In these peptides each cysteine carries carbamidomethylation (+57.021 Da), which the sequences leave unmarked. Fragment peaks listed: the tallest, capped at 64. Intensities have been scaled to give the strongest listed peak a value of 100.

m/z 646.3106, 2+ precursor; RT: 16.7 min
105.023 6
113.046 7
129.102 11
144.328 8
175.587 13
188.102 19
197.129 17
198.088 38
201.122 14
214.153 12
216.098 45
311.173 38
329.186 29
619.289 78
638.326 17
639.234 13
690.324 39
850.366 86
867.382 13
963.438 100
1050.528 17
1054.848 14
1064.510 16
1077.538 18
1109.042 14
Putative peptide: NTIICAPTGCGK (high, 90%)
Modified residues: only the fixed ones
Molecular formula: C52H90N16O18S2
Theoretical neutral mass: 1290.6060 Da
Precursor mass error: +0.5 ppm
Explained intensity: 71%
Protein match: Antiviral innate immune response receptor RIG-I (RIGI, O95786)
Residues: 259-270
Taxon: Homo sapiens
Order taken from the database: N1-T2, P7-K12
What each peak is:
105.023 6 ?
113.046 7 ?
129.102 11 y1-H2O
144.328 8 ?
175.587 13 ?
188.102 19 a2
197.129 17 ?
198.088 38 b2-H2O
201.122 14 ?
214.153 12 ?
216.098 45 b2
311.173 38 b3-H2O
329.186 29 b3
619.289 78 y6
638.326 17 ?
639.234 13 ?
690.324 39 y7
850.366 86 y8
867.382 13 ?
963.438 100 y9
1050.528 17 ?
1054.848 14 ?
1064.510 16 ?
1077.538 18 ?
1109.042 14 ?

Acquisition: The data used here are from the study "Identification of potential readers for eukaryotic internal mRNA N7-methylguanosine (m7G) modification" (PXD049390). The sample is from Homo sapiens. Sample conditions: strain: HepG2; material: cell lysate; extract: biotinylated RNA probe streptavidin pull-down; fraction: gel band 03. Proteolysis was carried out with trypsin. MS instrument: Orbitrap Fusion Lumos.